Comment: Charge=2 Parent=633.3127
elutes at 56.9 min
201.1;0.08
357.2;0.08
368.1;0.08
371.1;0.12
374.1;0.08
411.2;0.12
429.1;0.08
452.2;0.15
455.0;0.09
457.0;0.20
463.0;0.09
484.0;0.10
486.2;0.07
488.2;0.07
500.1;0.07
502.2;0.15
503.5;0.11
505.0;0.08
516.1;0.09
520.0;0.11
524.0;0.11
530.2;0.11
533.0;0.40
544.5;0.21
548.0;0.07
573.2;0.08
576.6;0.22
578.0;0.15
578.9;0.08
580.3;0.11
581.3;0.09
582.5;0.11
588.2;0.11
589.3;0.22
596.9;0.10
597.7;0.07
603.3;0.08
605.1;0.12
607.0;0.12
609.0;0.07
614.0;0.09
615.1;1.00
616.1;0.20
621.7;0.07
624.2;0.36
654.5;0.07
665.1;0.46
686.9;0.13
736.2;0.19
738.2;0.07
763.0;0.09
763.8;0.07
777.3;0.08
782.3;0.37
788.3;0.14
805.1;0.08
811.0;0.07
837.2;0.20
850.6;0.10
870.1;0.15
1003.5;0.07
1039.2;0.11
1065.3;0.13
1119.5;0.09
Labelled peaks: 374.1 y3+ +NIK | 578.0 y5+ +GF | 665.1 y6+ +S | 736.2 y7+ +A | 837.2 y8+ +T | 1065.3 y9+ +C[Nethylmaleimide] | 533.0 y9++ | 576.6 y10++ +S | 201.1 b2+ +LS | 429.1 b3+ +C[Nethylmaleimide] | 530.2 b4+ +T | 624.2 precursor-H2O++
Candidate sequences:
1. LSC[Nethylmaleimide]TASGFNIK	secure
Formula: C55H88N14O18S | Monoisotopic mass: 1264.6122 Da | Precursor error: -1.0 ppm | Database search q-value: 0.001 | Precursor neutral mass: 1264.611 Da | Order taken from the database: G7-F8, N9-K11

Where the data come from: Digestion of the proteins employed trypsin. Recorded with CID fragmentation (instrument: Orbitrap Fusion Lumos). Fragment m/z values are accurate only to about 0.5.